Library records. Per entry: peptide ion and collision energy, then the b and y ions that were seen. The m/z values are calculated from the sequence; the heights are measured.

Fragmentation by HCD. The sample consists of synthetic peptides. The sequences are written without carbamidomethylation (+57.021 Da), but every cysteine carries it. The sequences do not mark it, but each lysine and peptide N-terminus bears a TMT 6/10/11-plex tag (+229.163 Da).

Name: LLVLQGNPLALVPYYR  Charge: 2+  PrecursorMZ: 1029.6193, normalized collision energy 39
175.119: 240 (y1)
338.182: 50 (y2)
343.254: 839 (b1)
456.338: 999 (b2)
501.246: 20 (y3)
555.407: 769 (b3)
598.298: 609 (y4)
668.491: 320 (b4)
697.367: 120 (y5)
796.549: 170 (b5)
810.451: 70 (y6)
853.571: 90 (b6)
881.488: 80 (y7)
967.614: 260 (b7)
994.572: 20 (y8)
1064.667: 10 (b8)
1091.625: 210 (y9)
1177.751: 40 (b9)
1205.668: 40 (y10)
1248.788: 50 (b10)
1262.689: 160 (y11)
1361.872: 40 (b11)
1390.748: 120 (y12)
1460.940: 20 (b12)
1503.832: 130 (y13)
1602.900: 80 (y14)
1715.984: 50 (y15)

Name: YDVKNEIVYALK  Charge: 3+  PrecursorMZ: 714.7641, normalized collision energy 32
376.276: 250 (y1)
393.234: 70 (b1)
482.797: 110 (b4(2+))
489.360: 250 (y2)
508.260: 270 (b2)
539.818: 100 (b5(2+))
560.397: 290 (y3)
604.340: 739 (b6(2+))
607.329: 40 (b3)
660.882: 849 (b7(2+))
710.416: 999 (b8(2+))
723.460: 559 (y4)
768.482: 80 (y9(2+))
791.948: 330 (b9(2+))
818.016: 290 (y10(2+))
822.529: 300 (y5)
827.466: 280 (b10(2+))
875.529: 110 (y11(2+))
884.008: 100 (b11(2+))
935.613: 110 (y6)
1064.655: 30 (y7)
1178.698: 20 (y8)

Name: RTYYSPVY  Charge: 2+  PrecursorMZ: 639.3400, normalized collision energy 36
182.081: 250 (y1)
281.150: 90 (y2)
378.202: 160 (y3)
386.271: 160 (b1)
407.226: 290 (b4(2+))
450.742: 809 (b5(2+))
465.234: 50 (y4)
487.319: 50 (b2)
499.269: 999 (b6(2+))
548.803: 340 (b7(2+))
650.382: 210 (b3)
813.446: 300 (b4)
900.478: 669 (b5)
997.530: 70 (b6)
1096.599: 80 (b7)

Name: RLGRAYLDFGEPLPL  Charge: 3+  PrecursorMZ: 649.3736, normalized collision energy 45
229.155: 999 (y2)
356.743: 30 (b4(2+))
386.271: 40 (b1)
473.793: 40 (b6(2+))
530.335: 80 (b7(2+))
556.377: 20 (b3)
587.848: 559 (b8(2+))
661.383: 40 (b9(2+))
689.893: 90 (b10(2+))
754.415: 90 (b11(2+))
802.941: 50 (b12(2+))
1000.535: 20 (y9)